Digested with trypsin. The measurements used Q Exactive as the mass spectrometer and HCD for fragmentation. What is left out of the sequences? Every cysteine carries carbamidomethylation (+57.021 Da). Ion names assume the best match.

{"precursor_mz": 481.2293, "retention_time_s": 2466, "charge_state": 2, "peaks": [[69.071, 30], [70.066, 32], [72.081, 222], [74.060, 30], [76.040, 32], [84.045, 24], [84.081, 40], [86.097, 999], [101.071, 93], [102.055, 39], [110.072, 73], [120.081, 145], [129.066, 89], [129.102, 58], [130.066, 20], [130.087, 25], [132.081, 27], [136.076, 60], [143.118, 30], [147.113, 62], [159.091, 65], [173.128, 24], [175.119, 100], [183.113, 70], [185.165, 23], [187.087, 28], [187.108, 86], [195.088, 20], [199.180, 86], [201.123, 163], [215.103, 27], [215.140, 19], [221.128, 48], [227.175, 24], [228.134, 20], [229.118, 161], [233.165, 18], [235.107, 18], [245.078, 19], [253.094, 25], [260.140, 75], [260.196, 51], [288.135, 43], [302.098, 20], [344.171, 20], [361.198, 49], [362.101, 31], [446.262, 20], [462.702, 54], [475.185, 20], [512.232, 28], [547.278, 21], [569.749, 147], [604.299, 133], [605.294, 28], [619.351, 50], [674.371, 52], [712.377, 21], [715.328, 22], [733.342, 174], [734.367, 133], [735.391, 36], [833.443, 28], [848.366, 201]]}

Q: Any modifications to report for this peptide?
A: No, none to report.

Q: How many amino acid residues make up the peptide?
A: The peptide has 7 residues.

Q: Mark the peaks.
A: 175.119 (y1), 361.198 (y2), 547.278 (y3), 604.299 (y4), 733.342 (y5), 848.366 (y6), 229.118 (b2), 344.171 (y2-17), 715.328 (y5-18), 201.123 (a2), 245.078 (int. DE), 302.098 (int. DEG), 84.045 (imm E-18), 86.097 (imm L/I), 102.055 (imm E), 159.091 (imm W)

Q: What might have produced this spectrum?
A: IDEGWWR (0.99)